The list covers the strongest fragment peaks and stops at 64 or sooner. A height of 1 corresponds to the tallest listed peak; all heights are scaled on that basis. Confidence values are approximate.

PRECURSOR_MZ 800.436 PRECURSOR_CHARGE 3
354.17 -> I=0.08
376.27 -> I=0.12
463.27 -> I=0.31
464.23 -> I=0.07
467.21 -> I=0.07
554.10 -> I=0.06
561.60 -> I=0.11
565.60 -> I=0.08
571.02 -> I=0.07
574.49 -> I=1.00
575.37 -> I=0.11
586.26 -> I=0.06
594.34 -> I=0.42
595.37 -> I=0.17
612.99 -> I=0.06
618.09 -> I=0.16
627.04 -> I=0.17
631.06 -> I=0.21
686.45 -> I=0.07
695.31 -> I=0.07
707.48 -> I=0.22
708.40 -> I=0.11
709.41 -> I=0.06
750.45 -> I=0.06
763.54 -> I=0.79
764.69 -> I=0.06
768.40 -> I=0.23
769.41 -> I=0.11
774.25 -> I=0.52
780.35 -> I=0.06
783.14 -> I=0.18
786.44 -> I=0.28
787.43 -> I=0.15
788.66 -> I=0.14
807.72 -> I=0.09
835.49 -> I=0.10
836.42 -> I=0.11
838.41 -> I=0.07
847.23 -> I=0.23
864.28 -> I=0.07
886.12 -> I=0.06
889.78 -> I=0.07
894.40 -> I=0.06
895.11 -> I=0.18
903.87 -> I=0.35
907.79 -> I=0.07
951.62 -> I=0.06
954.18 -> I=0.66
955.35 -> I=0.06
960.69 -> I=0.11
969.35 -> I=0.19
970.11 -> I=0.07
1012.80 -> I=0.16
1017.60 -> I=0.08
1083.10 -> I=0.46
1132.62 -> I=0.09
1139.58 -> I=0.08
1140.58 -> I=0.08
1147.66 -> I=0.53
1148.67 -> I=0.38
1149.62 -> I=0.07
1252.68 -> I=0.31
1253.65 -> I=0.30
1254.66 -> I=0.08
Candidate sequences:
#1 FSHLTSLPQQLPSQQLMSK(tmt) (0.99)
Chemical formula: C104[13C]4H176N27[15N]O31S
Share of listed intensity explained: 64%
Bond coverage: 11 of 18
Protein match: La-related protein 1 (LARP1, Q6PKG0)
Ion assignments:
- 354.17: b3-H2O or y4^2
- 376.27: y1
- 463.27: y2
- 464.23: y2+i
- 467.21: b4-H2O
- 574.49: y8^2
- 586.26: b5
- 594.34: y3
- 595.37: y3+i
- 618.09: b11-H2O^2
- 627.04: b11^2
- 631.06: y9^2
- 707.48: y4
- 708.40: y4+i
- 768.40: b7-H2O
- 769.41: b7-H2O+i
- 783.14: b14^2
- 786.44: b7
- 787.43: b7+i
- 807.72: y12^2
- 835.49: y5
- 847.23: b15^2
- 864.28: y13^2
- 903.87: b16^2
- 907.79: y14^2
- 969.35: b17^2
- 1012.80: b18^2
- 1083.10: y17^2
- 1139.58: b10
- 1147.66: y8
- 1148.67: y8+i
- 1252.68: b11
- 1253.65: b11+i

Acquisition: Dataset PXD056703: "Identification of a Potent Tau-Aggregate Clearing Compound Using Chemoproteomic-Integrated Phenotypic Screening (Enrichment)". Taxon: Homo sapiens. The sample: strain: SH-SY5Y; material: cell lysate; extract: streptavidin enrichment of probe-labelled proteins. Protein cleavage by trypsin. Acquisition: CID on Orbitrap Fusion Lumos. Low-resolution MS/MS; allow 0.5 m/z on fragment masses.